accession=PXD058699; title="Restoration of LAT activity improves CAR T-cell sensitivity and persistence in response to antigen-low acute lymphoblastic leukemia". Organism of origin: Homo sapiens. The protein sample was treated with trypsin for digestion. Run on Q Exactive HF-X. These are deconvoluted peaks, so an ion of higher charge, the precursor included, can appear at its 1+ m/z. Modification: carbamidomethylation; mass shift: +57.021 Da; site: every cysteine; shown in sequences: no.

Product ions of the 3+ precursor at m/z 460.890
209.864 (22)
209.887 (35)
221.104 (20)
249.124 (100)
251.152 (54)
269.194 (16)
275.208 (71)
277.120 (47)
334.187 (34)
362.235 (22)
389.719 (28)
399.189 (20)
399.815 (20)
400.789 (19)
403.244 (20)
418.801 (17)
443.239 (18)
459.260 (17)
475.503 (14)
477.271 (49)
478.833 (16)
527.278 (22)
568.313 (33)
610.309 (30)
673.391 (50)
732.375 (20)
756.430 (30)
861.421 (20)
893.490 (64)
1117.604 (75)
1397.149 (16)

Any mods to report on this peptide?
Modified: yes (phosphorylation on T5).

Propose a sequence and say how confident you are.
FEIHT(+79.97)PVSDKK, 99%

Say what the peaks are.
249.124 -> a2, 251.152 -> int IH, 275.208 -> y2, 277.120 -> b2, 399.189 -> int PVSD, 459.260 -> y4-H2O, 477.271 -> y4, 568.313 -> y10-H3PO4++, 610.309 -> b5-H3PO4, 673.391 -> y6, 756.430 -> y7-H3PO4, 893.490 -> y8-H3PO4

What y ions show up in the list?
y2, y4 and y6.

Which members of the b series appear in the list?
b2.